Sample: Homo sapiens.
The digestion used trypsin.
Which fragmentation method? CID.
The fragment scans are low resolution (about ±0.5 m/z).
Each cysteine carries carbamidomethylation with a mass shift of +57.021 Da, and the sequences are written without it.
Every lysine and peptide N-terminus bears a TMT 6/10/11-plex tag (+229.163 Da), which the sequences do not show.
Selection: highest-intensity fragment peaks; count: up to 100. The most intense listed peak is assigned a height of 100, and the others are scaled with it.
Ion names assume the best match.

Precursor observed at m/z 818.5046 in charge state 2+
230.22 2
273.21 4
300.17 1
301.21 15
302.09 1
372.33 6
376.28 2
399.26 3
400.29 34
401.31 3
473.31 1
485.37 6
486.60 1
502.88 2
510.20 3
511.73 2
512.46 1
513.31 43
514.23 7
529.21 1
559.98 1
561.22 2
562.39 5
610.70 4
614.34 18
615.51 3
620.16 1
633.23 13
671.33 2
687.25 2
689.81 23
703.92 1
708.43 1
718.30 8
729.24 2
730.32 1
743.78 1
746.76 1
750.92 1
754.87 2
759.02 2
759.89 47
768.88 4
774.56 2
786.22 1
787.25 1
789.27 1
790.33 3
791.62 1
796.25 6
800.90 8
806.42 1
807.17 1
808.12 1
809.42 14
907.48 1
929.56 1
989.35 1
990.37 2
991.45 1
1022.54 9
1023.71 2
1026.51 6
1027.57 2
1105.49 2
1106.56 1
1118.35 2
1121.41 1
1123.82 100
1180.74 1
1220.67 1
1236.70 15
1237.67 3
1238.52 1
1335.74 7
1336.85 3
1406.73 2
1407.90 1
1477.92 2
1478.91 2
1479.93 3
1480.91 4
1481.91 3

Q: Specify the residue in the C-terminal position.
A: R, that is, arginine.

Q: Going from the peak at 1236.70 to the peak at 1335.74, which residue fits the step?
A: The gap amounts to 99.04; the matching residue is valine (V) at residue mass 99.07.

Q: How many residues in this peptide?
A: Peptide length = 14 residues.

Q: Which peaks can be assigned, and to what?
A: 1123.82 y11, 513.31 b3, 400.29 b2, 614.34 y6, 301.21 b1, 1236.70 y12, 809.42 precursor-H2O++, 1022.54 b8, 1335.74 y13, 514.23 b3 13C, 1026.51 y10, 372.33 a2, 485.37 a3, 562.39 y11++, 273.21 a1, 1336.85 y13 13C, 399.26 y4-NH3, 401.31 b2 13C, 615.51 y6 13C, 1237.67 y12 13C, 790.33 b6-H2O, 729.24 y7, 1023.71 b8 13C, 1027.57 y10 13C, 730.32 y7 13C

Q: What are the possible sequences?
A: AVLPPTVDVVALGR
Confidence: confident, 99%
Not ruled out: none found

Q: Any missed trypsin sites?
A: Zero.

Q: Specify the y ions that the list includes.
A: y6, y7, y10, y11, y12 and y13.

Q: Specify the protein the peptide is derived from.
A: NHS-like protein 3 (NHSL3, Q9P206), residues 299 to 312.